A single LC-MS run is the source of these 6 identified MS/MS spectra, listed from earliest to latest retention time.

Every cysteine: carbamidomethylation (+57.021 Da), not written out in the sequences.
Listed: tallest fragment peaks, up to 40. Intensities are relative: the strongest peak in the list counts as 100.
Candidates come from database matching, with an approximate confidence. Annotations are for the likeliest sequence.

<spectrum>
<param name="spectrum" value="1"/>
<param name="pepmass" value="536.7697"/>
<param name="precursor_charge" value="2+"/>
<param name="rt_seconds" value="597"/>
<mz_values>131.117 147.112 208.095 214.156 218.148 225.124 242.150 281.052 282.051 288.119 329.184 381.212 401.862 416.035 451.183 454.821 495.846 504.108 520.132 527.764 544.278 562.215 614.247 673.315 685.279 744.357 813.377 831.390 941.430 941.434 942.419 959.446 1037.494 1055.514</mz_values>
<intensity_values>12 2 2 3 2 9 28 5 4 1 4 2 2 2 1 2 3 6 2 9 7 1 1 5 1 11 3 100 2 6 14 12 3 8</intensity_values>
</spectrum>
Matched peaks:
mz,ion
147.11,y1
218.15,y2
381.21,y3
544.28,y4
673.32,y5
744.36,y6
831.39,y7
959.45,y8
242.15,b2
329.18,b3
813.38,y7-H2O
941.43,y8-H2O
942.42,y8-NH3
225.12,b2-NH3
214.16,a2
527.76,prec-H2O^2
288.12,int. SAE
451.18,int. SAEY
Potential peptides:
  LQSAEYYAK 99%
Explained intensity: 80%

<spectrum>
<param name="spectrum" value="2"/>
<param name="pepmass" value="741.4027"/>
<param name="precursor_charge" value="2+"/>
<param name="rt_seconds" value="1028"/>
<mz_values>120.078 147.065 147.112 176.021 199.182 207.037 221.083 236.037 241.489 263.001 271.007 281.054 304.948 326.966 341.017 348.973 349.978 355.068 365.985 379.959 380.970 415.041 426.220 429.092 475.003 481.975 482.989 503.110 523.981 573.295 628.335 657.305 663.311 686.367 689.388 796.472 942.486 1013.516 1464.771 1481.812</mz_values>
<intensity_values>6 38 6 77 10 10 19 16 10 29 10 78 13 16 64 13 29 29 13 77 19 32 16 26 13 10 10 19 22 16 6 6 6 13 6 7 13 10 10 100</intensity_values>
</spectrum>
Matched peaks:
mz,ion
426.22,y4
573.30,y5
686.37,y6
942.49,y8
1013.52,y9
199.18,a2
Potential peptides:
  IIQNAQQLFHGGR 90%
Explained intensity: 8%

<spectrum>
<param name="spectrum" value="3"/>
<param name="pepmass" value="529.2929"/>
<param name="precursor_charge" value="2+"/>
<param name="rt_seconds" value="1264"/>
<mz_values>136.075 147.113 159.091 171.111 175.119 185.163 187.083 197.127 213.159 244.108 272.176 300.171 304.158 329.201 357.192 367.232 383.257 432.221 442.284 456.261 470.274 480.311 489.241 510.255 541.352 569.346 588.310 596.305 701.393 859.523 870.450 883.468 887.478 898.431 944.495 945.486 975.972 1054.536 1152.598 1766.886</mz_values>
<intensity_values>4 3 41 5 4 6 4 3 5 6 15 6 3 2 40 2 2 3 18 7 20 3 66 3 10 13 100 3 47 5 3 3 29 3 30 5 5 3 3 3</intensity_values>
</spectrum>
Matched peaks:
mz,ion
175.12,y1
304.16,y2
432.22,y3
489.24,y4
588.31,y5
701.39,y6
887.48,y7
944.50,y8
171.11,b2
357.19,b3
470.27,b4
569.35,b5
883.47,b8
870.45,y7-NH3
329.20,a3
442.28,a4
541.35,a5
185.16,int. IV-CO
213.16,int. IV
244.11,int. GW
272.18,int. WI-CO
300.17,int. WI
456.26,int. GWIV
159.09,W immonium
Potential peptides:
  LGWIVGQER 99%
Explained intensity: 90%

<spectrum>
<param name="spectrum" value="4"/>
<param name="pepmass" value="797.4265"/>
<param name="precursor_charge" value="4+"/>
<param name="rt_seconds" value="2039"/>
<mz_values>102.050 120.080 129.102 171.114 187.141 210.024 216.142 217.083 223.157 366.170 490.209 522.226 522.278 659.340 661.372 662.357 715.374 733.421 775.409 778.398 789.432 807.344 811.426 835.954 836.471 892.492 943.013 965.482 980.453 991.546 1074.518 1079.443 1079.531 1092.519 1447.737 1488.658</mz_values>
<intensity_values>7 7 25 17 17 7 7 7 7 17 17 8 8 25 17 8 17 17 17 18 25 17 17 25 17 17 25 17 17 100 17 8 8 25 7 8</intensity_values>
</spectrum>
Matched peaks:
mz,ion
662.36,y5
715.37,y12^2
835.95,y14^2
892.49,y15^2
943.01,y16^2
991.55,y17^2
661.37,y17^3
1092.52,b10
1074.52,b10-H2O
217.08,int. SE
120.08,F immonium
Potential peptides:
  EASETFAKDLLPTLLQLPDRNTAPVYQR 90%
Explained intensity: 43%

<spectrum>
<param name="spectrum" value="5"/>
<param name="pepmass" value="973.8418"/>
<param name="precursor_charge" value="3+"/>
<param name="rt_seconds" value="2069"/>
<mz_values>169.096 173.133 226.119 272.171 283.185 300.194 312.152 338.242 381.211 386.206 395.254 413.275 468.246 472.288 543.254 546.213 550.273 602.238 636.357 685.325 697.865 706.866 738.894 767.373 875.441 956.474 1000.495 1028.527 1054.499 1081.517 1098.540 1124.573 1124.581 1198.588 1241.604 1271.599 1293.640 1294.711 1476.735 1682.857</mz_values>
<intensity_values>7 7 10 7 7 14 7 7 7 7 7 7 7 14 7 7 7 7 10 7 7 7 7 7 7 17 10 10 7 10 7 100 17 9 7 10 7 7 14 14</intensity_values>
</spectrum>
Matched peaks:
mz,ion
472.29,y4
956.47,y8
1124.57,y10
300.19,b3
413.28,b4
1198.59,b12
1682.86,b17
226.12,int. PAG
Potential peptides:
  IVSIGDNDAVVDLTVNGLPAGTYYPSIR 90%
Explained intensity: 42%

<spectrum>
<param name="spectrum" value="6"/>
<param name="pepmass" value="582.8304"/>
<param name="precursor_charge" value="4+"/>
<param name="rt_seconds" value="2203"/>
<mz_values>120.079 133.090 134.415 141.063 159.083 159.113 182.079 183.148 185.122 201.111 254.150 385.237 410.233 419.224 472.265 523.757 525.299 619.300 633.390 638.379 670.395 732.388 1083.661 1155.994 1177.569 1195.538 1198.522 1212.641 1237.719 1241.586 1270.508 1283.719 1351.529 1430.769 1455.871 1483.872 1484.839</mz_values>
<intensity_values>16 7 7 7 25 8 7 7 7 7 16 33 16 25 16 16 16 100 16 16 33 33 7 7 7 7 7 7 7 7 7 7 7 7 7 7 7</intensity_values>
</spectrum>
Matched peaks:
mz,ion
419.22,y4
619.30,y6
732.39,y7
1430.77,y14
385.24,b4
1083.66,b11
201.11,y4-H2O^2
254.15,b3-H2O
638.38,b7-H2O
Potential peptides:
  ISALLSALEGKTVAELIAEGNTK 90%
Explained intensity: 45%

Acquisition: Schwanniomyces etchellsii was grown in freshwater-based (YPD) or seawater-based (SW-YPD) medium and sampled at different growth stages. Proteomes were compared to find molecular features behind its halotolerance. Cells lysed, protein cleaned on 1D SDS-PAGE gel, trypsin digestion; nanoLC C18, 45 min gradient, TripleTOF 6600plus in SWATH mode, spectral library from gel slices. Sample conditions: organism: Schwanniomyces etchellsii; strain: CECT 11406; material: yeast cells. The peptides result from digestion with trypsin. The experiment used TripleTOF 6600+ as its mass spectrometer.